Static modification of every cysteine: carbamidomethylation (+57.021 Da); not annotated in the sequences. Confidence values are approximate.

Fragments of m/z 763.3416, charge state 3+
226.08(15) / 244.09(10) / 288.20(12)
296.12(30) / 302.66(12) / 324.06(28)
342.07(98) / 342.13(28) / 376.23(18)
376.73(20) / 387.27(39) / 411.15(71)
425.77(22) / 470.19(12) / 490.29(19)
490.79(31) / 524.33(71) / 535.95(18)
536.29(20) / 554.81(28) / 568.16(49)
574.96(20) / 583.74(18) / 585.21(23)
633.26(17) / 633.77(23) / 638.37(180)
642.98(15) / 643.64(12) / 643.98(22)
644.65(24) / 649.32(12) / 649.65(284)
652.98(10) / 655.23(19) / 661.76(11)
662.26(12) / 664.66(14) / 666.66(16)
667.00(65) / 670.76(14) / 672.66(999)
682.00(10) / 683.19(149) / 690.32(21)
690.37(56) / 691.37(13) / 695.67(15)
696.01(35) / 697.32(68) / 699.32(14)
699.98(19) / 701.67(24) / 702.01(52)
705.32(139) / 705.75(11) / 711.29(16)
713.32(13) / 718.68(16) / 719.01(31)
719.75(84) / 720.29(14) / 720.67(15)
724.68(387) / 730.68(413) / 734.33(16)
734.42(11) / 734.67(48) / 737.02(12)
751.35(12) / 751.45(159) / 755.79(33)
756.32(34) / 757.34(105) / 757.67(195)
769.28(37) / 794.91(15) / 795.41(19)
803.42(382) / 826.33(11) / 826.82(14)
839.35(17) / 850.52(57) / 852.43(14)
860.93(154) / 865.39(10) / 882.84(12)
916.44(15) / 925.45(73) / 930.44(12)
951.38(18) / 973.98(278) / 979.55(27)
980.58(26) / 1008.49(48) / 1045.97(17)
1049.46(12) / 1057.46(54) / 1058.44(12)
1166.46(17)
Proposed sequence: SSS(+79.97)PEDPERDEEVLNHVLR
Chance of being right: 0.95
Mods: phosphorylation on S3 | Theoretical neutral mass: 2287.0118 Da | Precursor mass error: -3.8 ppm | Bond coverage: 16 of 18 | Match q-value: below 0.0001 | Protein's organism: Homo sapiens | Observed mass: 2287.003 Da | Order not shown by the fragments: P7-E8, R9-D10
Ion assignments: 730.68 [parent-H3PO4^3], 803.42 [y13^2], 649.65 [y16^3], 973.98 [y16^2], 757.67 [parent-NH3^3], 638.37 [y5], 751.45 [y6], 860.93 [y14^2], 683.19 [b6], 705.32 [y17^3], 757.34 [parent-H2O^3], 342.07 [b3], 719.75 [b12^2], 925.45 [y15^2], 524.33 [y4], 850.52 [y7], 690.37 [y11^2], 1057.46 [b18^2], 568.16 [b5], 387.27 [y3], 769.28 [b13^2], 756.32 [PERDEE internal], 342.13 [PED internal], 324.06 [b3-H2O], 554.81 [y9^2], 585.21 [b6-H3PO4], 425.77 [y7^2], 490.29 [y8^2], 655.23 [b11^2], 795.41 [y13-NH3^2+i], 376.23 [y6^2], 951.38 [b16^2], 734.33 [y18^3], 794.91 [y13-NH3^2], 916.44 [y15-H2O^2], 720.29 [b13-H3PO4^2], 670.76 [b12-H3PO4^2], 852.43 [y14-NH3^2], 882.84 [b15^2], 288.20 [y2], 470.19 [b5-H3PO4], 734.42 [y6-NH3], 244.09 [b3-H3PO4]

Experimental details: The sample is from Homo sapiens. Digest: trypsin. Instrument: autoflex.